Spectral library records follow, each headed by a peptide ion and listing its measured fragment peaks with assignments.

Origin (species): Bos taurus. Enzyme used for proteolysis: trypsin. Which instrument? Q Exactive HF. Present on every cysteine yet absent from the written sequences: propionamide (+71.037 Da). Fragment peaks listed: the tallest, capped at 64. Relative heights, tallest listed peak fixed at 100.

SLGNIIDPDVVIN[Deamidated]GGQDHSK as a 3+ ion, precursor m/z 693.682
147.112/20 [y1]
159.092/54
168.634/10
173.128/100 [a2]
175.119/34
185.164/43 [VI-CO internal]
201.123/45 [b2]
213.087/19 [DP internal]
213.161/15 [VI internal]
215.138/11
228.133/17 [NI internal]
258.157/17
276.155/14
285.155/34 [LGN internal]
303.554/17
312.152/24 [PDV internal]
323.209/14
327.165/14
364.670/14 [y7^2]
371.204/13 [y3]
372.187/13 [b4]
399.240/14
422.181/27 [y8^2]
427.177/19
463.765/10
485.268/19 [b5]
526.249/18
542.259/19
553.307/15
566.370/23
635.820/36
639.333/17 [PDVVIN[Deamidated] internal]
677.340/12
683.834/29 [y13^2]
713.419/14
728.333/35 [y7]
790.405/90
843.354/71 [y8]
933.466/15
938.424/13 [y9-H2O]
956.438/47 [y9]
973.587/18
1024.515/14 [b10]
1055.512/26 [y10]
1366.645/20 [y13]
1914.316/14
Certainty: 0.99

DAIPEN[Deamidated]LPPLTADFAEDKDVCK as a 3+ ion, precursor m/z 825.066
183.612/3
185.164/5
187.071/14 [b2]
199.107/12 [PE-CO internal]
200.139/5
211.143/3 [IP internal]
212.967/19
227.103/18 [PE internal]
244.093/4
300.155/6 [b3]
303.576/4
308.197/7 [LPP internal]
321.159/11 [y2]
341.146/45
409.213/4
411.219/3
420.226/9 [y3]
426.237/20
437.203/5
454.229/26
523.283/5
535.245/5 [y4]
551.278/6
595.307/8 [PPLTAD internal]
663.347/9 [y5]
725.019/9
771.356/5
778.374/12 [y6]
802.880/3 [y14-H2O^2]
811.885/9 [y14^2]
842.411/6
851.407/7 [b8]
860.416/100 [y15^2]
908.418/4
974.485/6 [y17^2]
978.465/7 [y8]
1048.533/6
1057.482/5
1087.015/9
1087.527/16 [y19^2]
1092.555/5
1125.515/8 [y9]
1126.538/5
1203.520/5
1240.551/4 [y10]
1622.761/5 [y14]
1719.805/10 [y15]
1720.822/13 [y15 M+1]
Certainty: 0.90